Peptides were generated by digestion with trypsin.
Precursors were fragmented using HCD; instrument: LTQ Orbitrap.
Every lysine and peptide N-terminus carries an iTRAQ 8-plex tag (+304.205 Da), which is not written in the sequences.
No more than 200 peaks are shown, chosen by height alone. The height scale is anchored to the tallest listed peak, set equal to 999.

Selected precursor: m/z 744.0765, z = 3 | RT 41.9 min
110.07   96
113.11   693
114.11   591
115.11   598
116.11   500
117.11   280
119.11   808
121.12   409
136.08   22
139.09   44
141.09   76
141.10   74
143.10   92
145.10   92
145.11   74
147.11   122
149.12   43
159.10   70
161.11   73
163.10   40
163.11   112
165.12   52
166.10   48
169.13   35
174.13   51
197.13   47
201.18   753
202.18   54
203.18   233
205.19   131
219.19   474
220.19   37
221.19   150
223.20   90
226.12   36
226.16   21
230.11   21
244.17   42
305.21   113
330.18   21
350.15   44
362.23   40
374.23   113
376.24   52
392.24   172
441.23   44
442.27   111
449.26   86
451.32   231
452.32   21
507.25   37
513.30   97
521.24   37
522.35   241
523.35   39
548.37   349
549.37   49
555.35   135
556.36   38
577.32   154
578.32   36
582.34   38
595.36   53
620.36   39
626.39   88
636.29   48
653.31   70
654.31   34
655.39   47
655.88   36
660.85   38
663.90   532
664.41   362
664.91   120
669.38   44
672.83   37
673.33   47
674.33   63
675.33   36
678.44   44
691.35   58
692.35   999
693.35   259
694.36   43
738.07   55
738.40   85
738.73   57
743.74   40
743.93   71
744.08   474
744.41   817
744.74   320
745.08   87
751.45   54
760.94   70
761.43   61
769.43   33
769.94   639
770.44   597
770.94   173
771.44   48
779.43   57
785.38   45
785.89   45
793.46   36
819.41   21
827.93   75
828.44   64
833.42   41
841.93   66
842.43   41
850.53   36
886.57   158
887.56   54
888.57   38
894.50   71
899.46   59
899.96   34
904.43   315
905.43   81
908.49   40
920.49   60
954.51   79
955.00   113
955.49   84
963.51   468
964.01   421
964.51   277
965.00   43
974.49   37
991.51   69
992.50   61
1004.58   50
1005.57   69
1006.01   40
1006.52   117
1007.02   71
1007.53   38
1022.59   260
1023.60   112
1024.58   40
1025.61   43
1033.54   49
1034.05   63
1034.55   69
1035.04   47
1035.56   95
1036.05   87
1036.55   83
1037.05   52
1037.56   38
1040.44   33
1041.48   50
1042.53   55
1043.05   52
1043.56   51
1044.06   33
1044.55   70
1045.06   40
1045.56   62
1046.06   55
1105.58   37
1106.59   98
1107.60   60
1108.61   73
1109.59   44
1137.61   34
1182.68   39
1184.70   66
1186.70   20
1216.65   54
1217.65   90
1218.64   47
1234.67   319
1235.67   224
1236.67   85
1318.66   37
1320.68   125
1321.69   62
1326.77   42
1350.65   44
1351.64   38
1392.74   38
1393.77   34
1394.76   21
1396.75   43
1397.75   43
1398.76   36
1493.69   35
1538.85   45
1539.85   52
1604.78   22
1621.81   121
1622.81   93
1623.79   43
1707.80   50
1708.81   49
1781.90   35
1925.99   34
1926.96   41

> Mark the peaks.
y1 at 451.32, y2 at 548.37, y6 at 886.57, y8(2+) at 595.36, y9(2+) at 663.90, y11 at 1538.85, y11(2+) at 769.94, b1 at 392.24, b2 at 449.26, b3 at 577.32, b4 at 692.35, b6 at 904.43, b7 at 1041.48, b7(2+) at 521.24, b9(2+) at 672.83, b12(2+) at 785.38, b13(2+) at 841.93, y9-NH3(2+) at 655.39, y11-H2O(2+) at 760.94, b4-H2O at 674.33, b4-NH3 at 675.33, b13-NH3(2+) at 833.42, precursor-H2O(3+) at 738.07, precursor-NH3(3+) at 738.40, precursor(3+) at 744.08, int PAG at 226.12, int PDH at 350.15, int HFR at 441.23, int PDHFR at 653.31, immonium H at 110.07, intact tag at 305.21, reporter at 113.11, reporter at 114.11, reporter at 115.11, reporter at 116.11, reporter at 117.11, reporter at 119.11, reporter at 121.12, y1 13C at 452.32, y2 13C at 549.37, b3 13C at 578.32, int PDHFR 13C at 654.31, y9-NH3(2+) 13C at 655.88, y9(2+) 13C at 664.41, y9(2+) 13C2 at 664.91, b9(2+) 13C at 673.33, b4 13C at 693.35, b4 13C2 at 694.36, precursor-NH3(3+) 13C at 738.73, precursor(3+) 13C at 744.41, precursor(3+) 13C2 at 744.74, y11(2+) 13C at 770.44, y11(2+) 13C2 at 770.94, y11(2+) 13C3 at 771.44, b12(2+) 13C at 785.89, b13(2+) 13C at 842.43, b6 13C at 905.43, y11 13C at 1539.85

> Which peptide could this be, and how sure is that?
SGQDPDHFRPAGLPK - 99%

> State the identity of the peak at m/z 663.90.
m/z 663.90: y9(2+), the last 9 residues (HFRPAGLPK), charge 2+.

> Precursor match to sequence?
Taking 744.0778 as the calculated m/z, the error equals -1.7 ppm.

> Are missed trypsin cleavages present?
None.

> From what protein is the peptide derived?
Serum amyloid A-4 protein (SAA4, Q32L76), residues 113 to 127.